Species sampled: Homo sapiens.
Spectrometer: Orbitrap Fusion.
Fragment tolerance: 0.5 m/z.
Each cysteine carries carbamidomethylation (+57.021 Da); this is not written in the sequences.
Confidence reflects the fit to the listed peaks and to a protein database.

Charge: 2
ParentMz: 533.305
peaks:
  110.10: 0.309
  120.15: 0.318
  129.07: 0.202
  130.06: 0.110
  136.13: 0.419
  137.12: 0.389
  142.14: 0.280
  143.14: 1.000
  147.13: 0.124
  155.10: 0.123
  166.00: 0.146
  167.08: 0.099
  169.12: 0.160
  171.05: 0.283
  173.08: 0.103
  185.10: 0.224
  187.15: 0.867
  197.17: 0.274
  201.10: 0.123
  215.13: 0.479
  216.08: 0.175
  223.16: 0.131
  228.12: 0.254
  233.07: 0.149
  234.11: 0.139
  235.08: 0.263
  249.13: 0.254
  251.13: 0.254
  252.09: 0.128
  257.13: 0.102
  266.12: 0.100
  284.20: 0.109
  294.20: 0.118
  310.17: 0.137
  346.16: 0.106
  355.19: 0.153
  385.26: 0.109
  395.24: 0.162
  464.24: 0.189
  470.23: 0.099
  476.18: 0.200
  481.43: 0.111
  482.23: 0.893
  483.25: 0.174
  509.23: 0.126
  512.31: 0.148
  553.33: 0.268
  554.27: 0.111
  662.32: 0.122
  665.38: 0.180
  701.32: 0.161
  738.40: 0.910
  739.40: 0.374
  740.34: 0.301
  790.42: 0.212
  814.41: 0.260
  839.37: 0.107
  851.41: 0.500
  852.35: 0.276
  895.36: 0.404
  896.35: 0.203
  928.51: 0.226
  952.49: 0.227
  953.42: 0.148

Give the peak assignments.
738.40: y7, 482.23: y4, 187.15: a2, 851.41: y8, 215.13: b2, 739.40: y7+i, 852.35: y8+i, 197.17: b2-H2O, 553.33: y5, 952.49: y9, 464.24: y4-H2O, 483.25: y4+i, 953.42: y9+i, 310.17: b3-H2O, 155.10: y1, 554.27: y5+i, 385.26: b4 or y3, 284.20: y2, 266.12: y2-H2O

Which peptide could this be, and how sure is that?
#1 ITIGQAPTEK[Label:13C(6)15N(2)], confident

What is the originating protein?
C-1-tetrahydrofolate synthase, cytoplasmic (MTHFD1, P11586), residues 544 to 553.

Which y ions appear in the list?
y1, y2, y4, y5, y7, y8 and y9.